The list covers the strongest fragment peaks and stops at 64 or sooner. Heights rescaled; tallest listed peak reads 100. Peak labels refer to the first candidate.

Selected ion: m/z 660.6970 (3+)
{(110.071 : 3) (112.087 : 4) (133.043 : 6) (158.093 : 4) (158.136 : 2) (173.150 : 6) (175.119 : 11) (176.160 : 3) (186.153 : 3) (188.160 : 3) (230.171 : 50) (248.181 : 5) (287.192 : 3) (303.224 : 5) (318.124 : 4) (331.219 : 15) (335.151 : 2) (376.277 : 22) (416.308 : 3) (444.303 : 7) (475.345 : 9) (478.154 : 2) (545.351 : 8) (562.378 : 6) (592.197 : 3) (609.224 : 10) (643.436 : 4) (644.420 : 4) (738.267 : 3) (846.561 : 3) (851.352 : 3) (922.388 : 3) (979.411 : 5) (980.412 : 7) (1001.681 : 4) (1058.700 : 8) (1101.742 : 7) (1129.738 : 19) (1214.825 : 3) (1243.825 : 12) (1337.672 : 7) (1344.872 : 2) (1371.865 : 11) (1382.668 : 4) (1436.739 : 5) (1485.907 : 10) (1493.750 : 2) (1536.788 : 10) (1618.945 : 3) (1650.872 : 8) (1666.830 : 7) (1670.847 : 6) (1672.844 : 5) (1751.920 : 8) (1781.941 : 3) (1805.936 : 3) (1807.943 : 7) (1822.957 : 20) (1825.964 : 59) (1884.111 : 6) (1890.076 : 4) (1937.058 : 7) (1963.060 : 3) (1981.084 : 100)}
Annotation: 175.119 is y1 +R, 335.151 is y2 +C[Carbamidomethyl], 609.224 is y4 +NC[Carbamidomethyl], 738.267 is y5 +E, 851.352 is y6 +I, 922.388 is y7 +A, 979.411 is y8 +G, 1536.788 is y11 +TVK[TMT6plex], 331.219 is b1 +[TMT6plex]-T, 444.303 is b2 +I, 545.351 is b3 +T, 644.420 is b4 +V, 1001.681 is b5 +K[TMT6plex], 1058.700 is b6 +G, 1129.738 is b7 +A, 1371.865 is b9 +IE, 1485.907 is b10 +N, 158.093 is y1-NH3, 318.124 is y2-NH3, 478.154 is y3-NH3, 592.197 is y4-NH3, 303.224 is a1, 416.308 is a2, 1101.742 is a7, 112.087 is imm. R-NH3, 133.043 is imm. C(cam), 230.171 is intact tag
Rank 1: [TMT6plex]-TITVK[TMT6plex]GAIENC[Carbamidomethyl]C[Carbamidomethyl]R
Estimated probability: 99%
Modifications: a TMT 6/10/11-plex tag on the N-terminus, a TMT 6/10/11-plex tag on K5, carbamidomethylation on C11 and carbamidomethylation on C12 | Calculated monoisotopic mass: 1979.0698 Da | Mass error: -0.3 ppm | Explained intensity: 38% | Backbone bonds with an ion: 12 of 12 | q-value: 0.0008 | From protein: Insulin-like growth factor 2 mRNA-binding protein 1 (IGF2BP1, Q9NZI8) | Protein positions: 326-338 | Order not shown by the fragments: none

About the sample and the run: The sample material stems from Homo sapiens. Experimental condition: strain: iPSC line with NKX2-1 GFP and SFTPC tdTomato reporters; material: iPSC-derived alveolar epithelial type 2 cells; genotype: doxycycline-inducible KRAS G12D in AAVS1; extract: whole proteome; tmt mix: doxycycline vs vehicle. The protein sample was treated with trypsin for digestion. The mass spectrometer used for acquisition was Q Exactive HF-X. Peaks come from MaxQuant's processed lists, in which most multiply charged fragments are given as 1+.